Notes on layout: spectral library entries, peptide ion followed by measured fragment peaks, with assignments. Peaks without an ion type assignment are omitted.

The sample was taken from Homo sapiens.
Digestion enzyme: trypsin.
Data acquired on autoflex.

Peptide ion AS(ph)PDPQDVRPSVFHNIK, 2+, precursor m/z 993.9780
374.242, 88 y3 / 450.202, 32 b5-H3PO4 / 511.295, 64 y4 / 658.370, 47 y5 / 693.280, 59 b7-H3PO4 / 758.373, 91 b14-H3PO4++ /
760.417, 40 y13-NH3++ / 768.916, 616 y13++ / 815.401, 36 b15-H3PO4++ / 817.912, 26 y14-NH3++ / 865.950, 45 y15-H2O++ / 871.921, 56 b16-H3PO4++ /
874.958, 320 y15++ / 941.523, 67 y8 / 944.985, 598 parent-H3PO4++ / 945.486, 1000 parent-H3PO4++ 13C / 948.458, 42 b9-H3PO4 / 1097.621, 29 y9 /
1196.683, 79 y10
ID confidence: 99%

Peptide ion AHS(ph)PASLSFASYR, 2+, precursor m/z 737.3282
209.104, 263 b2 / 278.121, 180 b3-H3PO4 / 305.066, 69 internal HS(ph) / 376.103, 484 b3 / 544.189, 214 b5 / 584.284, 56 y11-H3PO4++ /
613.220, 54 b6-H2O / 643.316, 131 y5 / 652.818, 128 y12-H3PO4++ / 688.338, 931 parent-H3PO4++ / 688.843, 1000 parent-H3PO4++ 13C / 701.811, 190 y12++ /
702.314, 278 y12++ 13C / 728.324, 151 parent-H2O++ / 730.343, 250 y6 / 744.305, 158 b7 / 843.434, 148 y7 / 930.463, 241 y8 /
1001.498, 58 y9 / 1049.454, 61 b10 / 1098.557, 751 y10 / 1167.577, 282 y11-H3PO4 / 1247.552, 86 y11-H2O / 1265.576, 52 y11
ID confidence: 99%